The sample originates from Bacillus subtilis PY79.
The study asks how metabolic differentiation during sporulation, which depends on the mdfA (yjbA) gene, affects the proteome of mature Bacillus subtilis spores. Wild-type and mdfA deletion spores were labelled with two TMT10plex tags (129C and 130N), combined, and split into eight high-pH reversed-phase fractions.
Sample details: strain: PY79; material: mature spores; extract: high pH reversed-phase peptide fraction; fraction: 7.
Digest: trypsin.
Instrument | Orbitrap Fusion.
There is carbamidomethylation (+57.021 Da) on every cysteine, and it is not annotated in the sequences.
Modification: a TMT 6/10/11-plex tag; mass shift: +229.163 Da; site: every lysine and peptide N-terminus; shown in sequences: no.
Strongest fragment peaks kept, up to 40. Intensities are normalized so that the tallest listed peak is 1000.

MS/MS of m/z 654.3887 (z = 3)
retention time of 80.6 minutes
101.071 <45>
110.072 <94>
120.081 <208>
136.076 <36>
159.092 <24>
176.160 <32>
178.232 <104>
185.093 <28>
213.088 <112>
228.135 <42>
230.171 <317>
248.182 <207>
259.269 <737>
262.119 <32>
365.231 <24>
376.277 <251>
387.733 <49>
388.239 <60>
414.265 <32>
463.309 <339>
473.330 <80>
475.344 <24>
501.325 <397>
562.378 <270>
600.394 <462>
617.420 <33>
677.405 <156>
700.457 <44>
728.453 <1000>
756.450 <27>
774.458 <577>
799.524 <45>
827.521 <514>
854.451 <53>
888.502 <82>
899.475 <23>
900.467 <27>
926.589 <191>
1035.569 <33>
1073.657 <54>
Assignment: TGIVQVVFNPDVSK (very high, 99%)
PTMs: only the fixed ones
Precursor error: +2.2 ppm
Bond coverage: 12 of 13
Protein: Aspartate--tRNA(Asp/Asn) ligase (aspS, O32038)
Location: 44-57
Measured neutral mass: 1960.144 Da
Residues whose order the peaks leave open: T1-G2
Interpreted peaks: 376.277: y1, 463.309: y2, 562.378: y3, 677.405: y4, 774.458: y5, 387.733: y5++, 888.502: y6, 1035.569: y7, 388.239: b2, 501.325: b3, 600.394: b4, 728.453: b5, 827.521: b6, 926.589: b7, 1073.657: b8, 756.450: y5-H2O, 473.330: a3, 700.457: a5, 799.524: a6, 185.093: int(PD-CO), 213.088: int(PD), 228.135: int(VQ), 262.119: int(FN), 101.071: imm Q, 120.081: imm F, 230.171: tag ion